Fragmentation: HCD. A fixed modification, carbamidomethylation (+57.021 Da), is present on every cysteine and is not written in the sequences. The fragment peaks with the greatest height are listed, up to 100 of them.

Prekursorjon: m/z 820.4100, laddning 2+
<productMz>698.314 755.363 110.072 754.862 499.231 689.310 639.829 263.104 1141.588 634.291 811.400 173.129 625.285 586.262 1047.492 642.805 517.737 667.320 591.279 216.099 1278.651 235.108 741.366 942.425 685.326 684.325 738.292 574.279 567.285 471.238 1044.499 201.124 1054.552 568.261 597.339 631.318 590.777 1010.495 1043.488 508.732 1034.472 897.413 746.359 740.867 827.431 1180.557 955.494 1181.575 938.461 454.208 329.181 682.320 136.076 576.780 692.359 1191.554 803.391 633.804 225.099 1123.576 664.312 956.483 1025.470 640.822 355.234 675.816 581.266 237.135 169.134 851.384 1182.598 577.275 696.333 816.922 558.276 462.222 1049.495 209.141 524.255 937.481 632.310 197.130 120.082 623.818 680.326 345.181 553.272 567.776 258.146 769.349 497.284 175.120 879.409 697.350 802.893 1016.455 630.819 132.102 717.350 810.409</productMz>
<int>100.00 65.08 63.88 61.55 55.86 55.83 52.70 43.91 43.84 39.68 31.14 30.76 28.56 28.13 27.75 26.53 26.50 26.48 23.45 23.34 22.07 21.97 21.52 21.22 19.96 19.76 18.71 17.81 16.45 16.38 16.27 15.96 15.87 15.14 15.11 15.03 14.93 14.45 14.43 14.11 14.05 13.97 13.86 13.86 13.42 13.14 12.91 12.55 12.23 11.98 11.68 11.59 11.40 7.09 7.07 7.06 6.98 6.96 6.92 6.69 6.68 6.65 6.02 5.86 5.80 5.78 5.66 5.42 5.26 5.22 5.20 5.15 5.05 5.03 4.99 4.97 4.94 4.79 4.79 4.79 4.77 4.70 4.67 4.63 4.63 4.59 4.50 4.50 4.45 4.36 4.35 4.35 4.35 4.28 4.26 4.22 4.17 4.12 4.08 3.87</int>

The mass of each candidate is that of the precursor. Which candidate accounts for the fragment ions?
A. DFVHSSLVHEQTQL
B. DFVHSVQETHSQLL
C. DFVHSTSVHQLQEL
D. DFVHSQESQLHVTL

B

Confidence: 99%
Ion assignments: 132.102 -> y1; 597.339 -> y5; 827.431 -> y7; 955.494 -> y8; 1054.552 -> y9; 1141.588 -> y10; 1278.651 -> y11; 639.829 -> y11^2; 263.104 -> b2; 499.231 -> b4; 586.262 -> b5; 685.326 -> b6; 942.425 -> b8; 1043.488 -> b9; 1180.557 -> b10; 590.777 -> b10^2; 634.291 -> b11^2; 698.314 -> b12^2; 754.862 -> b13^2; 355.234 -> y3-H2O; 810.409 -> y7-NH3; 937.481 -> y8-H2O; 938.461 -> y8-NH3; 1123.576 -> y10-H2O; 630.819 -> y11-H2O^2; 631.318 -> y11-NH3^2; 568.261 -> b5-H2O; 667.320 -> b6-H2O; 1025.470 -> b9-H2O; 625.285 -> b11-H2O^2; 689.310 -> b12-H2O^2; 746.359 -> b13-NH3^2; 235.108 -> a2; 471.238 -> a4; 811.400 -> precursor-H2O^2; 209.141 -> int VH-CO; 216.099 -> int SQ; 225.099 -> int HS; 237.135 -> int VH; 329.181 -> int SQL; 454.208 -> int THSQ; 110.072 -> imm(H); 120.082 -> imm(F); 755.363 -> b13^2 M+1; 1044.499 -> b9 M+1